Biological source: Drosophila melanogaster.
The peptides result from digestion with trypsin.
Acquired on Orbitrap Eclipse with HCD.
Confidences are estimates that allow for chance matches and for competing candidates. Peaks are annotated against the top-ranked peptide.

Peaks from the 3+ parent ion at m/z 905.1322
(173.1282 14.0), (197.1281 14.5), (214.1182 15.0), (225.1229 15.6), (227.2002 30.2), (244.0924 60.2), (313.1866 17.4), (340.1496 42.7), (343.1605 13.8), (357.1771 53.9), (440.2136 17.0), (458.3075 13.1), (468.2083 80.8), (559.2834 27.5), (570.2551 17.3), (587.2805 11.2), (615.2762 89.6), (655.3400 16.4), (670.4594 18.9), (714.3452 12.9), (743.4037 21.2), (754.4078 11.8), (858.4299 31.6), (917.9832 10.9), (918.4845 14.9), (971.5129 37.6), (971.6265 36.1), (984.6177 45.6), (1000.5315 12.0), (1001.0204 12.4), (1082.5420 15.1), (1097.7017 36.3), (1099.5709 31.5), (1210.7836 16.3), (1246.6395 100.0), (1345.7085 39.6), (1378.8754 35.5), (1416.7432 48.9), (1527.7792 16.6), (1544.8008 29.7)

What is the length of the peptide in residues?
Number of residues: 24.

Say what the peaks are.
y11 at 1246.6395, b5 at 615.2762, b4 at 468.2083, internal-DQ at 244.0924, internal-LDQ at 357.1771, y13 at 1416.7432, b3 at 340.1496, y12 at 1345.7085, y9 at 971.5129, y8 at 858.4299, y10 at 1099.5709, y14 at 1544.8008, y5 at 559.2834, y7 at 743.4037, a4 at 440.2136, y14-NH3 at 1527.7792, y6-NH3 at 655.3400, b2 at 225.1229, y10-NH3 at 1082.5420, a2 at 197.1281, internal-VNE at 343.1605, b6 at 714.3452, y18^2 at 1000.5315, a5 at 587.2805

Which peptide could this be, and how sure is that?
{"(pyro)-QLDQFVVNELQAVFQLDALSTSHK": "firm, 99%"}
Probably mixed in: AAAVTAMAQFGASC(cam)PALLSNILVLLGR, 3+, precursor 905.83. Ions: b3 at 214.1182, b4 at 313.1866, y4 at 458.3075, y6 at 670.4594, y9 at 984.6177, y10 at 1097.7017, y11 at 1210.7836, y13 at 1378.8754